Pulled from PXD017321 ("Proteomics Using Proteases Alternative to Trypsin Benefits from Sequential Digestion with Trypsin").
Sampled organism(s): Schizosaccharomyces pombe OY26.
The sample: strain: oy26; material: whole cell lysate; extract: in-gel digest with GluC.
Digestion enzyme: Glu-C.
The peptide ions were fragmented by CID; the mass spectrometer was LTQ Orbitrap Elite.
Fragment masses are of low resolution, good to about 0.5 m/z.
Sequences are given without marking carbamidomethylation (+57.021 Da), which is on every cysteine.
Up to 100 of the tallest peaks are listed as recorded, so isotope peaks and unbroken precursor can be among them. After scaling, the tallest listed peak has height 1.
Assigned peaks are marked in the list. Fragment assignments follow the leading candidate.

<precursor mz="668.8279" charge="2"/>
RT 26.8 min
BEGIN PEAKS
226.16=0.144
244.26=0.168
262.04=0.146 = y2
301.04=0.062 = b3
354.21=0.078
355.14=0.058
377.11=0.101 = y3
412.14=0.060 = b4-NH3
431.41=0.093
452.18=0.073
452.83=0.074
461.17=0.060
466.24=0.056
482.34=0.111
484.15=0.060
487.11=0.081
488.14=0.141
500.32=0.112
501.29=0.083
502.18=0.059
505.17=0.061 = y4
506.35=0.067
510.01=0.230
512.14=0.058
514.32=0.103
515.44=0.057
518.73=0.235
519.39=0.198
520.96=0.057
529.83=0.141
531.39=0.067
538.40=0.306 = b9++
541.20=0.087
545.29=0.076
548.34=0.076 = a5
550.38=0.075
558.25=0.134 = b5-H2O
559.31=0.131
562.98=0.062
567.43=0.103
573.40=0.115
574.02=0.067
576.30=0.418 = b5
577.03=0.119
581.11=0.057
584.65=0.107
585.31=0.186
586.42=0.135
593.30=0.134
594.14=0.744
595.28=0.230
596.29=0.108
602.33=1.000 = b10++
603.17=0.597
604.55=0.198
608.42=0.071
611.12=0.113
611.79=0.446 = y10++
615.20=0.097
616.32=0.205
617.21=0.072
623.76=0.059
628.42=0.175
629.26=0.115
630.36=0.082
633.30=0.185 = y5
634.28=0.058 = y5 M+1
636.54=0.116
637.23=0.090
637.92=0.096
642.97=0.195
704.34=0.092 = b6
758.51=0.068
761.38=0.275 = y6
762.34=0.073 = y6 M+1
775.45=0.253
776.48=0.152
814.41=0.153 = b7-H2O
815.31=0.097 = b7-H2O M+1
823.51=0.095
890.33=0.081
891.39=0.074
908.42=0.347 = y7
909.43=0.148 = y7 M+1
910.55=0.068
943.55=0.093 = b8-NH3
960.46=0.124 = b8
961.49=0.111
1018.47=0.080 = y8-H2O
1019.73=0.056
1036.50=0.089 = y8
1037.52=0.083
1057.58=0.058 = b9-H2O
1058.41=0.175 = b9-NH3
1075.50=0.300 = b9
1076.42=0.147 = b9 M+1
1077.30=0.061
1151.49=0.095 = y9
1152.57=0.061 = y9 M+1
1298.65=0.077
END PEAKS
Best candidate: NADKFKQQDKD
Confidence: 99%
Molecular formula: C56H89N17O21
Calculated monoisotopic mass: 1335.6419 Da
Mass error: -0.5 ppm
Cleavages seen: 10 of 10
Species: Schizosaccharomyces pombe
Observed mass: 1335.641 Da
Cleavage: one end was not made by the enzyme